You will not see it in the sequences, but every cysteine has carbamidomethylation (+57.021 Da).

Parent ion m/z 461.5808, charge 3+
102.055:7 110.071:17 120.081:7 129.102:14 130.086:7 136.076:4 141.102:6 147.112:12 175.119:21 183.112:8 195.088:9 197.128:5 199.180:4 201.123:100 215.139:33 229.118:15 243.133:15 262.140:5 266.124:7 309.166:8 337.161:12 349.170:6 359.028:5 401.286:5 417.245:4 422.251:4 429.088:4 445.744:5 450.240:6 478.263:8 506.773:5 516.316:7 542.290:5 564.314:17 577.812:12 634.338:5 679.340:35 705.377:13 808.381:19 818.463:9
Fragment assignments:
* 147.112 = y(1) +K
* 262.140 = y(2) +D
* 349.170 = y(3) +S
* 634.338 = y(6) +ALT
* 705.377 = y(7) +A
* 818.463 = y(8) +I
* 478.263 = y(9)^2 +H
* 506.773 = y(10)^2 +G
* 542.290 = y(11)^2 +A
* 577.812 = y(12)^2 +A
* 229.118 = b(2) +DL
* 129.102 = y(1)-H2O
* 130.086 = y(1)-NH3
* 201.123 = a(2)
* 195.088 = internal GH
* 197.128 = internal LT-H2O
* 215.139 = internal LT
* 266.124 = internal AGH
* 337.161 = internal AAGH
* 110.071 = Imm-H
Assignment: DLAAGHIAALTSDK
Certainty: 99%
Precursor mass error: +0.3 ppm | Bond coverage: 10 of 13 | Precursor neutral mass: 1381.721 Da | Residues whose order the peaks leave open: D1-L2, A9-T11

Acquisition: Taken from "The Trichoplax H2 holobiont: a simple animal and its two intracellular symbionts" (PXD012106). The sample was sourced from Trichoplax sp. H2. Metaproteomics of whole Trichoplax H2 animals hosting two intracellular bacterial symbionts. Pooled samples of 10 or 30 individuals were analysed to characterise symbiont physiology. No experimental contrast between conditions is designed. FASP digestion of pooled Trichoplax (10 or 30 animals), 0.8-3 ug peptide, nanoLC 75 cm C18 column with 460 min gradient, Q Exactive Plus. Recorded for this sample: material: whole animals. Digestion: trypsin. Fragment ions were generated by HCD.